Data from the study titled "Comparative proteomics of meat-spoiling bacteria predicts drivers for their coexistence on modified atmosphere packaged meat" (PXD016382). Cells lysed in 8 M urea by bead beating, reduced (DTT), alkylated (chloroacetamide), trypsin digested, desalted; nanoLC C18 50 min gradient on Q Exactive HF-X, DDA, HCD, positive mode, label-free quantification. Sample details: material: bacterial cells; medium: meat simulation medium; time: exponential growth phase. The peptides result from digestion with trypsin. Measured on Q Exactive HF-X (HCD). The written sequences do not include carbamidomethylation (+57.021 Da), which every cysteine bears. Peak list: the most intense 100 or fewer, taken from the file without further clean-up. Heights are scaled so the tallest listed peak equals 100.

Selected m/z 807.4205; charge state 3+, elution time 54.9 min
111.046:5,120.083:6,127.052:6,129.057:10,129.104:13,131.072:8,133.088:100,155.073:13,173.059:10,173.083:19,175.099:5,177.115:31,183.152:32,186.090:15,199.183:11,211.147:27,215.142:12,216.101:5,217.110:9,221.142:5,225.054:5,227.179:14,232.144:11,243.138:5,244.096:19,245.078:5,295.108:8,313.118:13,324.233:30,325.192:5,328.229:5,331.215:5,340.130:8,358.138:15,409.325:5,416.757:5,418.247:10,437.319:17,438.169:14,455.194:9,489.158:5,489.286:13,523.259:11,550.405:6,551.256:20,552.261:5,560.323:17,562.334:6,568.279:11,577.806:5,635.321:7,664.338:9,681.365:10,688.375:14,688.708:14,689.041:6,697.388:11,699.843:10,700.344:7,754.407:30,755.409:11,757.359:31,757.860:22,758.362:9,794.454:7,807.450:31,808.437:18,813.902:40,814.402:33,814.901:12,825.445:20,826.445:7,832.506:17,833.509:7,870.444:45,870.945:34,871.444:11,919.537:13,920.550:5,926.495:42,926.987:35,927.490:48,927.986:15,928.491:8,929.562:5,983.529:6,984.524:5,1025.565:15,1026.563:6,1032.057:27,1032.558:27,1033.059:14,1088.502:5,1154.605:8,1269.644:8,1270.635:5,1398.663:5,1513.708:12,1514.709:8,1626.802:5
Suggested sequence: GDANPILLIDEDEVTAGHAASVGR (0.99)
Modifications: none; Theoretical neutral mass: 2419.1979 Da; Mass error: +17.2 ppm; Explained intensity: 61%; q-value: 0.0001; Source protein: Fe-S cluster assembly protein SufD (sufD, A0A1D2LDN5); Organism: Brochothrix thermosphacta; Residues whose order the peaks leave open: G1-D2, G23-R24
Assigned peaks: b2 = 173.059, int(PI-CO) = 183.152, int(AN) = 186.090, int(IL-CO) = 199.183, int(PI) = 211.147, a3 = 216.101, int(IL) = 227.179, y2 = 232.144, b3 = 244.096, int(DE) = 245.078, int(PIL) = 324.233, int(NPI) = 325.192, y3 = 331.215, b4-H2O = 340.130, b4 = 358.138, y4 = 418.247, int(PILL) = 437.319, b5-NH3 = 438.169, b5 = 455.194, y5 = 489.286, int(PILLI) = 550.405, b6-NH3 = 551.256, b6-NH3 iso1 = 552.261, y6 = 560.323, b6 = 568.279, y12²⁺ = 577.806, y13²⁺ = 635.321, b7-NH3 = 664.338, b7 = 681.365, y7 = 697.388, y14²⁺ = 699.843, y14²⁺ iso1 = 700.344, y8 = 754.407, y8 iso1 = 755.409, y15²⁺ = 757.359, y15²⁺ iso1 = 757.860, y15²⁺ iso2 = 758.362, b8 = 794.454, y16²⁺ = 813.902, y16²⁺ iso1 = 814.402, y16²⁺ iso2 = 814.901, y9 = 825.445, y9 iso1 = 826.445, y17²⁺ = 870.444, y17²⁺ iso1 = 870.945, y17²⁺ iso2 = 871.444, y10 = 926.495, y19²⁺ = 983.529, y11 = 1025.565, y11 iso1 = 1026.563, y20²⁺ = 1032.057, y20²⁺ iso1 = 1032.558, y20²⁺ iso2 = 1033.059, y12 = 1154.605, y13 = 1269.644, y15 = 1513.708, y15 iso1 = 1514.709, y16 = 1626.802